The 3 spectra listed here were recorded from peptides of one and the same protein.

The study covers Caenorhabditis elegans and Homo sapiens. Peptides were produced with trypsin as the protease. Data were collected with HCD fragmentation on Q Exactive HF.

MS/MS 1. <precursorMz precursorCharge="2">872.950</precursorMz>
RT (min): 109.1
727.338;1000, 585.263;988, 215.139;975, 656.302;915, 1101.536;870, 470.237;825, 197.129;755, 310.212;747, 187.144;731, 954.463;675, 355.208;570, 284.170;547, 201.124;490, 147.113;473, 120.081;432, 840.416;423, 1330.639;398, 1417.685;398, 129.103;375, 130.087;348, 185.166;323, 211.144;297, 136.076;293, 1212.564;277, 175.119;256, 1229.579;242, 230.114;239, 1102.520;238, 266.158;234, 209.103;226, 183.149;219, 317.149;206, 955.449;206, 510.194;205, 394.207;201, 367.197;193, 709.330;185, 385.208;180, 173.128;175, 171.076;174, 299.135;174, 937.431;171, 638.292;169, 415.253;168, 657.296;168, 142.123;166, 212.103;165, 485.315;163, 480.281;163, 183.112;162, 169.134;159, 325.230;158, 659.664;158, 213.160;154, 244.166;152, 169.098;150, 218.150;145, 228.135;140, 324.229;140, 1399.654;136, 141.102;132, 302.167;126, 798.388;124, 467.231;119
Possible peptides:
1) LTLSTQFNLAAN(deam)DAHK	99%
Interpreted peaks: 120.08: immonium F, 129.10: y1-H2O, 130.09: y1-NH3, 147.11: y1, 173.13: int. LS-CO, 183.11: int. LS-H2O, 187.14: a2, 197.13: b2-H2O, 201.12: int. LS, 209.10: int. AH, 212.10: int. TQ-H2O, 215.14: b2, 228.14: int. NL, 230.11: int. TQ, 284.17: y2, 310.21: b3-H2O, 355.21: y3, 415.25: b4, 470.24: y4, 585.26: y5, 638.29: y6-H2O, 656.30: y6, 709.33: y13^2+, 727.34: y7, 840.42: y8, 937.43: y9-NH3, 954.46: y9, 1101.54: y10, 1212.56: y11-NH3, 1229.58: y11, 1330.64: y12, 1399.65: y13-H2O, 1417.69: y13

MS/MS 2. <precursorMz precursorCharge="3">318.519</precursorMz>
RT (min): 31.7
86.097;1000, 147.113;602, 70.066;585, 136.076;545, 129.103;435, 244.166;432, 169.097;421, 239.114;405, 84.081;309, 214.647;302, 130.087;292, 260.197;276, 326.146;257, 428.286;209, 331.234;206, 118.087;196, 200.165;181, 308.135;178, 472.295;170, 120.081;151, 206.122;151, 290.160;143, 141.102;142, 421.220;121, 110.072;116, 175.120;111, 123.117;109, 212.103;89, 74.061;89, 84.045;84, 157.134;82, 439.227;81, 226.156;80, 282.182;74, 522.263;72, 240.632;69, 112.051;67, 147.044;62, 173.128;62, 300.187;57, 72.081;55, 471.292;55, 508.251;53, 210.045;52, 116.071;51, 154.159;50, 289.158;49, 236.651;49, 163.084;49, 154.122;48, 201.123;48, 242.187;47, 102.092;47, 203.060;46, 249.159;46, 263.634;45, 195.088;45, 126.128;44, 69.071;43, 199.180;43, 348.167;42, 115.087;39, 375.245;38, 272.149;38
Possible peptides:
1) THSLSPALK	99%
Interpreted peaks: 70.07: immonium P, 74.06: y1^2+, 84.08: immonium K-NH3, 86.10: immonium L/I, 110.07: immonium H, 129.10: y1-H2O, 130.09: y1-NH3, 141.10: int. PA-CO, 147.11: y1, 169.10: int. PA, 173.13: int. SL-CO, 201.12: int. SL, 214.65: y4^2+, 239.11: b2, 242.19: y2-H2O, 249.16: y5-H2O^2+, 260.20: y2, 263.63: b5^2+, 282.18: int. PAL, 308.14: b3-H2O, 326.15: b3, 331.23: y3, 421.22: b4-H2O, 428.29: y4, 439.23: b4, 508.25: b5-H2O

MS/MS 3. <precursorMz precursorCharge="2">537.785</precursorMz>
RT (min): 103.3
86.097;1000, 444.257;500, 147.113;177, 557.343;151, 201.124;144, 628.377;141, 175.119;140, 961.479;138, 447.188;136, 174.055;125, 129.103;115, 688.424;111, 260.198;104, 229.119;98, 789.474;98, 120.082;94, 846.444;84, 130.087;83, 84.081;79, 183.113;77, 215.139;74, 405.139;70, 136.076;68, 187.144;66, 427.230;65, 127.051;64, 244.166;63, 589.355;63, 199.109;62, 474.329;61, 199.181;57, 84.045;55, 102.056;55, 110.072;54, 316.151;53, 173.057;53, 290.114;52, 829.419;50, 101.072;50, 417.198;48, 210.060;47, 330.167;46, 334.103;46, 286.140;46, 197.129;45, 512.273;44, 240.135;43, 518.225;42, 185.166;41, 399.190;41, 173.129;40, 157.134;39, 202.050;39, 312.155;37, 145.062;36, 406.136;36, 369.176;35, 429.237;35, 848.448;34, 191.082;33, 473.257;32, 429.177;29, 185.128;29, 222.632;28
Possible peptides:
1) LDW(diox)ALPTAR	90%
Interpreted peaks: 86.10: immonium L/I, 157.13: int. AL-CO, 175.12: y1, 185.13: int. AL, 199.11: int. PT, 201.12: a2, 222.63: y4^2+, 229.12: b2, 290.11: int. W(diox)A, 334.10: int. DW(diox), 405.14: int. DW(diox)A, 427.23: y4-NH3, 429.18: b3-H2O, 444.26: y4, 447.19: b3, 518.23: b4, 557.34: y5, 628.38: y6, 829.42: b7, 846.44: y7, 961.48: y8

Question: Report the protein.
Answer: Probable voltage-dependent anion-selective channel (vdac-1, Q21752, Caenorhabditis elegans).

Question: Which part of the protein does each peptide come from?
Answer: LDWALPTAR (117-125), THSLSPALK (248-256), LTLSTQFNLAANDAHK (257-272).

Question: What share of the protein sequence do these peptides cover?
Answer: 34 of 283 amino acid residues (12%).